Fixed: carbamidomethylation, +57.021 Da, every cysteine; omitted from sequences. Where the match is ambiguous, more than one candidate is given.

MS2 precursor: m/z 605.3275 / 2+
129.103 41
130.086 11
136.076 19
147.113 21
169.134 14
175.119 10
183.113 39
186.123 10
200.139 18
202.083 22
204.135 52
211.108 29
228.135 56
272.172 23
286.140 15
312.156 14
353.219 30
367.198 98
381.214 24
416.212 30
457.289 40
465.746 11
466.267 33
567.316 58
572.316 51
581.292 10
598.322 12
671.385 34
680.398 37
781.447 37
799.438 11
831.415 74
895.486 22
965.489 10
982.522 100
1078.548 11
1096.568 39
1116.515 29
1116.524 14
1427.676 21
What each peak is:
147.11 → y1 +K
204.14 → y2 +G
367.20 → y3 +Y
466.27 → y4 +V
567.32 → y5 +T
680.40 → y6 +L
781.45 → y7 +T
895.49 → y8 +N
982.52 → y9 +S
1096.57 → y10 +N
228.14 → b2 +IN
129.10 → y1-H2O
130.09 → y1-NH3
186.12 → y2-H2O
965.49 → y9-NH3
1078.55 → y10-H2O
211.11 → b2-NH3
200.14 → a2
202.08 → NS internal
416.21 → SNTL internal
136.08 → immonium Y
Top hit: INSNTLTVYGK
Estimated confidence: 99%
Chemical formula: C53H88N14O18
Calculated monoisotopic mass: 1208.6401 Da
Error: +0.3 ppm
Source protein: Glycerol-3-phosphate dehydrogenase (Tb11.02.5280, Q384S7)
Protein positions: 276-286
Taxon: Trypanosoma brucei
Neutral mass: 1208.640 Da
Residues whose order the peaks leave open: none

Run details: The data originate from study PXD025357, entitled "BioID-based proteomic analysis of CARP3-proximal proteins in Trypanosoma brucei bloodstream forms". Sample species: Trypanosoma brucei. Digestion protease: trypsin. For these measurements the instrument was Q Exactive. The software merged each recognised isotope cluster into one peak at charge 1.